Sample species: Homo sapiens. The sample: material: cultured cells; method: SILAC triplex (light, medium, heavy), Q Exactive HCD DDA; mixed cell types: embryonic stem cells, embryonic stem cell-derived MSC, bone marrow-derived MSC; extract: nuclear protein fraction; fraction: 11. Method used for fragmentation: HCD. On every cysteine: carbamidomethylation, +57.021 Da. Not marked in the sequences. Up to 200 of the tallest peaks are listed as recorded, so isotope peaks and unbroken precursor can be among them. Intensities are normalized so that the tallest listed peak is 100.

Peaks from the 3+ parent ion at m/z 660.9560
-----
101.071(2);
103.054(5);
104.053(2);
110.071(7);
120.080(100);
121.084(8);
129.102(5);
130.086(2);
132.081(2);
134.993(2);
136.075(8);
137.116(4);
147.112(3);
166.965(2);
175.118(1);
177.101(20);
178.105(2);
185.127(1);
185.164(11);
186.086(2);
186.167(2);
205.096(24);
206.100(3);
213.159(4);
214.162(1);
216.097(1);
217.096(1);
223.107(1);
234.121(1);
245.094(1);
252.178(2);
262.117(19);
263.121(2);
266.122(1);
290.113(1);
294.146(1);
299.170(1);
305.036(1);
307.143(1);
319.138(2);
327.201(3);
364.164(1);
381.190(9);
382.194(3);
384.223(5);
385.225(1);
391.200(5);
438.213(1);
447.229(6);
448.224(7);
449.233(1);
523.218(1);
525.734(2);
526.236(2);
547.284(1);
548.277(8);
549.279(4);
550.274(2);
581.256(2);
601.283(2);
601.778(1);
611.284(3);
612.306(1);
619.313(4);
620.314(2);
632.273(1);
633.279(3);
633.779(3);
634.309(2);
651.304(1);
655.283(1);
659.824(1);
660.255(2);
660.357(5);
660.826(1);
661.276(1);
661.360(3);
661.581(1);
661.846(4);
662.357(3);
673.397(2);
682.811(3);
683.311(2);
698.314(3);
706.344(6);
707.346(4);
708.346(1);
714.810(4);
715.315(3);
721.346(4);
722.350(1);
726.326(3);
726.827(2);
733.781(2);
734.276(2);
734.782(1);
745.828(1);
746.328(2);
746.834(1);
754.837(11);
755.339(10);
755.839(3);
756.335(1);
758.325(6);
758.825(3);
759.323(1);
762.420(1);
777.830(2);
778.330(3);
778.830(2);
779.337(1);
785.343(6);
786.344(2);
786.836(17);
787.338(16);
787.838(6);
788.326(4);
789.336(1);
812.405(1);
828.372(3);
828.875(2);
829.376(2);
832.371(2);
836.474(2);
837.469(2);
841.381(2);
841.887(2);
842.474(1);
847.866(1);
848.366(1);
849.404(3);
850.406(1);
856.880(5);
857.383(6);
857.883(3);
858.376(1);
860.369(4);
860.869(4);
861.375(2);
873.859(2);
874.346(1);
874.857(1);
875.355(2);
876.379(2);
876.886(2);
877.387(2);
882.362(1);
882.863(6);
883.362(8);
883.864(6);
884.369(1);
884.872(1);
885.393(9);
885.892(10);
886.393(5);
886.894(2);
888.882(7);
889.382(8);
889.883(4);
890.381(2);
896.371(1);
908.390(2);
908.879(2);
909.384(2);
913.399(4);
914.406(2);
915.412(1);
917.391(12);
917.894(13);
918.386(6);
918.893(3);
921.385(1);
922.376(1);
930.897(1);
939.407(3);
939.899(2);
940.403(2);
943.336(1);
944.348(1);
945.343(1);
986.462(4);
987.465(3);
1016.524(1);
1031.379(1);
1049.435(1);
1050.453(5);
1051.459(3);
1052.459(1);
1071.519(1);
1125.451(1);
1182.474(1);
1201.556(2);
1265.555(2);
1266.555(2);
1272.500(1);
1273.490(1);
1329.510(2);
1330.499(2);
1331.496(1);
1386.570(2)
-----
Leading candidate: FGGFGSYSQHQSSYGPM(ox)K, probability 99%
Modifications: oxidation on M17
Precursor error: -0.5 ppm
Backbone bonds with an ion: 16 of 17
Organism: Homo sapiens
Precursor neutral mass: 1979.846 Da
Stretches of unproven order: S8-Q9
Peak assignments:
101.071: immonium Q
104.053: immonium M
110.071: immonium H
120.080: immonium F
121.084: immonium F isotope
129.102: y1-H2O
130.086: y1-NH3
136.075: immonium Y
147.112: y1
177.101: a2
178.105: a2 isotope
205.096: b2
206.100: b2 isotope
216.097: int SQ
234.121: a3
245.094: int PM(ox)
262.117: b3
263.121: b3 isotope
266.122: int QH
294.146: y2
319.138: int GGFG
327.201: y3-CH4SO
384.223: y4-CH4SO
385.225: y4-CH4SO isotope
391.200: y3
448.224: y4
525.734: y9^2
526.236: y9^2 isotope
547.284: y5-CH4SO
581.256: y10-NH3^2
601.283: y11-CH4SO^2
611.284: y5
633.279: y11^2
633.779: y11^2 isotope
655.283: precursor-NH3^3
682.811: y12-CH4SO^2
683.311: y12-CH4SO^2 isotope
698.314: y6
714.810: y12^2
715.315: y12^2 isotope
721.346: y7-CH4SO
722.350: y7-CH4SO isotope
726.326: y13-CH4SO^2
726.827: y13-CH4SO^2 isotope
754.837: y14-CH4SO^2
755.339: y14-CH4SO^2 isotope
755.839: y14-CH4SO^2 2nd isotope
756.335: y14-CH4SO^2 3rd isotope
758.325: y13^2
758.825: y13^2 isotope
759.323: y13^2 2nd isotope
777.830: y14-H2O^2
778.330: y14-NH3^2
778.830: y14-NH3^2 isotope
779.337: y14-NH3^2 2nd isotope
785.343: y7
786.344: y7 isotope
786.836: y14^2
787.338: y14^2 isotope
787.838: y14^2 2nd isotope
828.372: y15-CH4SO^2
828.875: y15-CH4SO^2 isotope
829.376: y15-CH4SO^2 2nd isotope
849.404: y8-CH4SO
850.406: y8-CH4SO isotope
856.880: y16-CH4SO^2
857.383: y16-CH4SO^2 isotope
857.883: y16-CH4SO^2 2nd isotope
860.369: y15^2
860.869: y15^2 isotope
861.375: y15^2 2nd isotope
885.393: y17-CH4SO^2
885.892: y17-CH4SO^2 isotope
886.393: y17-CH4SO^2 2nd isotope
886.894: y17-CH4SO^2 3rd isotope
888.882: y16^2
889.382: y16^2 isotope
889.883: y16^2 2nd isotope
890.381: y16^2 3rd isotope
896.371: y8-NH3
908.390: y17-H2O^2
913.399: y8
914.406: y8 isotope
915.412: y8 2nd isotope
917.391: y17^2
917.894: y17^2 isotope
986.462: y9-CH4SO
987.465: y9-CH4SO isotope
1050.453: y9
1051.459: y9 isotope
1052.459: y9 2nd isotope
1201.556: y11-CH4SO
1265.555: y11
1266.555: y11 isotope